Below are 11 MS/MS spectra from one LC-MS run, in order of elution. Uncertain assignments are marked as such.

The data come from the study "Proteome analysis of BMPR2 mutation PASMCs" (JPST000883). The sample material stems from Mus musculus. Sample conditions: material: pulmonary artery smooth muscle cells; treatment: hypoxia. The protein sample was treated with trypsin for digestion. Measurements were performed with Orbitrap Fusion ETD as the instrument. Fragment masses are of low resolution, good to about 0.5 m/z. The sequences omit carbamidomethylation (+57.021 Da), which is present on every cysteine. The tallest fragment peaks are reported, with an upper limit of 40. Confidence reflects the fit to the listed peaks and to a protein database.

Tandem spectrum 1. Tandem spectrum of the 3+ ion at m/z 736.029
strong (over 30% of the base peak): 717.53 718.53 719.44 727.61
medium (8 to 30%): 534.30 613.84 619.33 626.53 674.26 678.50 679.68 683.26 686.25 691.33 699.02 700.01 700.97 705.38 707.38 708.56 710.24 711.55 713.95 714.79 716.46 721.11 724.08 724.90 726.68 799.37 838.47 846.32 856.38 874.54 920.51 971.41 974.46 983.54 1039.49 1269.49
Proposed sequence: KLEEDQIIMEDQN[+0.9840]CKLAK 0.25; alternatively KLEEDQIIMEDQ[+0.9840]NCKLAK 0.15
The site of the modification is ambiguous.
Measured neutral mass: 2205.065 Da
Assignments (first sequence): y17²⁺ 1039.49; b7 856.38; b14²⁺ 874.54; y6-H2O 716.46; b7-H2O 838.47; y5 or y10²⁺ 619.33

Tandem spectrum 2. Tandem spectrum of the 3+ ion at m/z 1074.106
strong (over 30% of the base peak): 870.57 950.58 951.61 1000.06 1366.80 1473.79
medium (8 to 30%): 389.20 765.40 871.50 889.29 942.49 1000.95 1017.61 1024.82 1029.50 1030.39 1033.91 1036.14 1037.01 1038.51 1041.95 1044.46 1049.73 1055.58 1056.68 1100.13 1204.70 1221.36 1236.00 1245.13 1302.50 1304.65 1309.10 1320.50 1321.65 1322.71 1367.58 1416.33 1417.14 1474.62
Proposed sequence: CLDVDECETVVCPGENEKCENTEGGYR selected as M+1 0.90
Molecular formula: C127H199N37O53S4; Explained intensity: 55%; Measured neutral mass: 3219.296 Da (M+1 peak)
Assignments: y15²⁺ 870.57; y16²⁺ +C 950.58; y17²⁺ +V 1000.06; y18²⁺ +V 1049.73; y19²⁺ +T 1100.13; y22²⁺ +ECE 1309.10; y23²⁺ +D 1366.80; y24²⁺ +V 1416.33; y25²⁺ +D 1473.79; b3 +CLD 389.20; b10 1221.36; b11 +V 1320.50; b11-H2O 1302.50; b11 isotope 1321.65

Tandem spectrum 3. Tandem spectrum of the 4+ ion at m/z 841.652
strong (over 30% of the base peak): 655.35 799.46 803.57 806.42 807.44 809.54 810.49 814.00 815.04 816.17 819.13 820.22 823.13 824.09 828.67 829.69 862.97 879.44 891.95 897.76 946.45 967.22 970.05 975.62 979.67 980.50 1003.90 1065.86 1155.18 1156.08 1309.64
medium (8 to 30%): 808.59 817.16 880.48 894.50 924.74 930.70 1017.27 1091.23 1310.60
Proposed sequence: unidentified
Measured neutral mass: 3362.579 Da

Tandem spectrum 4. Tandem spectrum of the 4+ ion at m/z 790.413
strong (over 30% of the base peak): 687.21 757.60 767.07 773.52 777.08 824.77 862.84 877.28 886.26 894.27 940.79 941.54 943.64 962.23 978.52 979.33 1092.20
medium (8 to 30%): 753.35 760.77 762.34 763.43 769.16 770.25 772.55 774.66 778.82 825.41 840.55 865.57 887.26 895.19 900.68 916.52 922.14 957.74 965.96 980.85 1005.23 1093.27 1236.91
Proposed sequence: ELASQPDVDGFLVGGASLKPEFVDIINAKQ selected as M+1 0.15; alternatively ELASQ[+0.9840]PDVDGFLVGGASLKPEFVDIINAKQ 0.15; alternatively ELASQPDVDGFLVGGASLKPEFVDIIN[+0.9840]AKQ 0.10; alternatively ELASQPDVDGFLVGGASLKPEFVDIINAKQ[+0.9840] 0.05
Measured neutral mass: 3157.623 Da (M+1 peak)
Assignments (first sequence): y8 900.68; y16²⁺ 865.57; y17²⁺ +G 894.27; y18²⁺ +V 943.64; y22³⁺ 773.52; y25³⁺ +PDV 877.28; b8 840.55; b16²⁺ 778.82; b24²⁺ 1236.91

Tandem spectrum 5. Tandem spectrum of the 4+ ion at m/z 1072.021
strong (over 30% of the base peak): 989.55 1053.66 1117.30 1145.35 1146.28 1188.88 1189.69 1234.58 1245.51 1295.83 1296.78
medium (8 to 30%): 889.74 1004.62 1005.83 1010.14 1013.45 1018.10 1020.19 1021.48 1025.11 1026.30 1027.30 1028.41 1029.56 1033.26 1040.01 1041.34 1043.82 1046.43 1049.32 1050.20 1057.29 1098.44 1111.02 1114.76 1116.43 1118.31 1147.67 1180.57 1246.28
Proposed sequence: CPAGVVPACHNSEDTVTISGPQAAVN[+0.9840]EFVEQLKQEGVFAK 0.25; alternatively CPAGVVPACHN[+0.9840]SEDTVTISGPQAAVNEFVEQLKQEGVFAK 0.15; alternatively CPAGVVPACHNSEDTVTISGPQAAVNEFVEQLKQ[+0.9840]EGVFAK 0.15; alternatively CPAGVVPACHNSEDTVTISGPQAAVNEFVEQ[+0.9840]LKQEGVFAK 0.10
The site of the modification is ambiguous.
Measured neutral mass: 4284.055 Da
Assignments (first sequence): y10 1147.67; y20²⁺ 1117.30; y22²⁺ +SG 1188.88; y23²⁺ +I 1245.51; b10 1049.32; b20²⁺ 1027.30; y21²⁺ or b11-H2O 1145.35

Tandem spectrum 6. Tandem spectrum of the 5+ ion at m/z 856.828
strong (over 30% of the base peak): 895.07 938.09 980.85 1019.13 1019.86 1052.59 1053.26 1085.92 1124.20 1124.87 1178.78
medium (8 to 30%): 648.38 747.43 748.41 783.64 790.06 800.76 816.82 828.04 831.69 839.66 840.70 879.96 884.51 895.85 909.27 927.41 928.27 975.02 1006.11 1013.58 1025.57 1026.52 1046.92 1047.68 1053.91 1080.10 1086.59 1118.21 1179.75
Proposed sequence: GAHGIIVVYDVTDQESFNNVKQWLQEIDRYASENVNK selected as M+1 0.85
Molecular formula: C189H288N52O62; Explained intensity: 46%; Measured neutral mass: 4279.104 Da (M+1 peak)
Assignments: y13²⁺ 783.64; y22³⁺ 895.07; y23³⁺ +E 938.09; y24³⁺ +Q 980.85; y25³⁺ +D 1019.13; y26³⁺ +T 1052.59; y27³⁺ +V 1085.92; y28³⁺ +D 1124.20; b7 648.38; b8 +V 747.43; b10 +YD 1025.57; b20²⁺ 1080.10; b8 isotope 748.41; b10 isotope 1026.52

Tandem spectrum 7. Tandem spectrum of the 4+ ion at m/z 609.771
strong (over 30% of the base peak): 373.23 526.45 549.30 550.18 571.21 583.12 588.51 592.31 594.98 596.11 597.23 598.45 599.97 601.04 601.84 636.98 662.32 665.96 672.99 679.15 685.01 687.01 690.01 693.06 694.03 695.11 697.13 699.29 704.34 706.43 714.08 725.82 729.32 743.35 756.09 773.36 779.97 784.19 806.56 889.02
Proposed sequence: GGSGGGGSISGGGYGSGGGSGGRYGSGGGSK selected as M+1 0.60
Measured neutral mass: 2435.055 Da (M+1 peak)
Assignments: y7 549.30; y17²⁺ 693.06; b6 373.23; b16²⁺ 598.45; b21²⁺ 756.09; y7 isotope 550.18

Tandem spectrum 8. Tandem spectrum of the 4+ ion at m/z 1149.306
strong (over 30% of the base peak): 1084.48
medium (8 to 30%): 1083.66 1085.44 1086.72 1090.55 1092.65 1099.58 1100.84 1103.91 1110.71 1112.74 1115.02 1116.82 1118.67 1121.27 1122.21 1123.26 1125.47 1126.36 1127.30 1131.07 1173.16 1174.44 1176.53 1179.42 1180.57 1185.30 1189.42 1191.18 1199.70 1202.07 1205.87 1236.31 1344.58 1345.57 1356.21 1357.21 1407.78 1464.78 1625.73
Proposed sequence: none found
Measured neutral mass: 4593.195 Da

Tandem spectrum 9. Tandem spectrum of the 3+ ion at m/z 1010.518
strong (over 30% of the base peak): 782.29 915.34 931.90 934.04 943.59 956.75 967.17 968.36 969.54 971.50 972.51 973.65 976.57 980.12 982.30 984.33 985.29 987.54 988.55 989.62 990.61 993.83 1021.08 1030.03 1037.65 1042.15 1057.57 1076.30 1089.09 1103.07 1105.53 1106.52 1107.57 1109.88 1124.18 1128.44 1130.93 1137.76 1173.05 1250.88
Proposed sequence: KTLADLQLEYLDLYLMHWPYAFER selected as M+1 0.60
Measured neutral mass: 3028.532 Da (M+1 peak)
Assignments: y6 782.29; y8 +HW 1105.53; y19²⁺ 1250.88; b18²⁺ 1124.18

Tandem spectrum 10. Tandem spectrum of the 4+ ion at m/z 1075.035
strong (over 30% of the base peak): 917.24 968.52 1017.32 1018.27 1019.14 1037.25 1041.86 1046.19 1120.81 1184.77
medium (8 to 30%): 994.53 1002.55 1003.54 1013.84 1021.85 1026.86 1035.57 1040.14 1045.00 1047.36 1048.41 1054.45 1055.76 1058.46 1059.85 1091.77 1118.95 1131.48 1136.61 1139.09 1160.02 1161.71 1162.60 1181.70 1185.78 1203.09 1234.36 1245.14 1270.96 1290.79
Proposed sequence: LLEAHEEQNVDSYTEAVKEYDSISRLDQWLTTMLLR selected as M+1 0.85
Molecular formula: C188H295N49O64S; Explained intensity: 20%; Measured neutral mass: 4296.111 Da (M+1 peak)
Assignments: y9 1161.71; y15²⁺ 917.24; y18²⁺ +EYD 1120.81; y19²⁺ +K 1184.77; y20²⁺ +V 1234.36; b27³⁺ 1046.19

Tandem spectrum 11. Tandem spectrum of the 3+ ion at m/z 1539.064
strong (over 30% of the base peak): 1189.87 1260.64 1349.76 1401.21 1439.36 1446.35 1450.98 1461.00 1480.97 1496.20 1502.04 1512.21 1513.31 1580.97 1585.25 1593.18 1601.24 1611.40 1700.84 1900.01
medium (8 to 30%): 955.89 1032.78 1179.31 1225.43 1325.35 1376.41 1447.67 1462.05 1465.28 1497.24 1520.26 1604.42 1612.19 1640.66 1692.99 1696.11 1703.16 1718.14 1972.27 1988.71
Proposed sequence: LTPLRIRSSENCFSPHINLTNSSSFGSLHFSSTDSGSSTSGSR 0.20; alternatively ENDDVVSEDLVQQDVQDLYEAGELKWGTDEAQFIYILGNR selected as M+1 0.05
Measured neutral mass: 4614.170 Da
Assignments (first sequence): b30²⁺ 1700.84; b22-H2O²⁺ 1260.64